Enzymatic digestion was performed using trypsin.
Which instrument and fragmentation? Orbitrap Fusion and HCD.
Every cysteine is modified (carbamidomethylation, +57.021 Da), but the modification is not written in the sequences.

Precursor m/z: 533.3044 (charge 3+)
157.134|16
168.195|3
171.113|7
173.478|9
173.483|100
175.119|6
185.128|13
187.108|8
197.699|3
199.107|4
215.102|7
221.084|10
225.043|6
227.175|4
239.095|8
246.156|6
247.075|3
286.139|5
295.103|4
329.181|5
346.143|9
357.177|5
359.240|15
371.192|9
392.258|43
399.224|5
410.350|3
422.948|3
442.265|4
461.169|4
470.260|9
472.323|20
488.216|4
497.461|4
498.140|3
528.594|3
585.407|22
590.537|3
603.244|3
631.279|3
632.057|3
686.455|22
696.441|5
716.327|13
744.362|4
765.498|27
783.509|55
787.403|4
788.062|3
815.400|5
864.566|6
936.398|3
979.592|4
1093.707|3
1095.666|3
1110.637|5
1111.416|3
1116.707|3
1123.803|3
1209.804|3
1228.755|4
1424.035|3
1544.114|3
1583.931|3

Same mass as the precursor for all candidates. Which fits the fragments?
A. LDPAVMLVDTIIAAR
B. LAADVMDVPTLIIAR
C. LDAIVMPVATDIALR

Best fit: B

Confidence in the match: confident, 99%
Labelled peaks: y1 (175.12) | y2 (246.16) | y3 (359.24) | y4 (472.32) | y5 (585.41) | y6 (686.46) | y7 (783.51) | y7^2 (392.26) | b2 (185.13) | b4 (371.19) | b5 (470.26) | b7 (716.33) | b8 (815.40) | y7-18 (765.50) | y8-18 (864.57) | y9-18 (979.59) | y10-18 (1110.64) | a2 (157.13) | a5 (442.27) | a8 (787.40) | int PT-28 (171.11) | int DV-28 (187.11) | int PT (199.11) | int DV (215.10) | int LI (227.18) | int MD (247.08) | int ADV (286.14) | int DVM (346.14) | int AADV (357.18) | int DVMD (461.17)